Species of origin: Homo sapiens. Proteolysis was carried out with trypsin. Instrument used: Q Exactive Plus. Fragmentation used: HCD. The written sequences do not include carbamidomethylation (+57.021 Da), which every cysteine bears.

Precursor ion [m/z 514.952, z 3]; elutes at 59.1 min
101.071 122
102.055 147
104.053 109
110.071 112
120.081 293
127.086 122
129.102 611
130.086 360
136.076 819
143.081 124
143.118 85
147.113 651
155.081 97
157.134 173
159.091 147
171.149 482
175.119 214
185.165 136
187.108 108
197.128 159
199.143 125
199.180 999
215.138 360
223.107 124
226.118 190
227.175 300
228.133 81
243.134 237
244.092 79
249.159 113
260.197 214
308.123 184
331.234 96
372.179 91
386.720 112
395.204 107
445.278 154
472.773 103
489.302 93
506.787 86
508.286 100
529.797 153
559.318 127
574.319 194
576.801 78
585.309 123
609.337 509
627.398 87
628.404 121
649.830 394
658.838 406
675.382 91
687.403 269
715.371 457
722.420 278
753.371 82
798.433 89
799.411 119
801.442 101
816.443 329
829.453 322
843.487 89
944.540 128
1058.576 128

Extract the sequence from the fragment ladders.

Precursor: m/z 514.952; charge: 3+; neutral mass: 1541.834 Da.

The y series is read from the C-terminus and starts from water plus a proton (19.018):
y1 147.113: +128.095 = K
y2 260.197: +113.084 = L/I
y3 331.234: +71.037 = A
y4 445.278: +114.044 = N
y5 574.319: +129.041 = E
y6 687.403: +113.084 = L/I
y7 816.443: +129.040 = E
y8 944.540: +128.097 = K
y9 1058.576: +114.036 = N
Step from the last y ion to MH+: 484.27 = a gap that this step does not resolve

The steps fix <484.27>NKELENALK, where a mass stands for residues that they leave open. Read L as L or I.

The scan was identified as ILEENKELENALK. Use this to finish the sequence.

- ILEE: calculated 484.253, observed 484.27
The whole peptide comes to 1541.830 Da, against 1541.834 measured.

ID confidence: near certain
Peak identities:
- 102.055: imm E
- 129.102: y1-18
- 130.086: y1-17
- 147.113: y1
- 199.180: a2
- 215.138: internal-LE-28
- 227.175: b2
- 243.134: internal-LE
- 244.092: internal-EN
- 260.197: y2
- 331.234: y3
- 372.179: internal-LEE
- 445.278: y4
- 472.773: y8^2
- 529.797: y9^2
- 574.319: y5
- 585.309: y10-18^2
- 649.830: y11-18^2
- 658.838: y11^2
- 687.403: y6
- 798.433: y7-18
- 816.443: y7
- 944.540: y8
- 1058.576: y9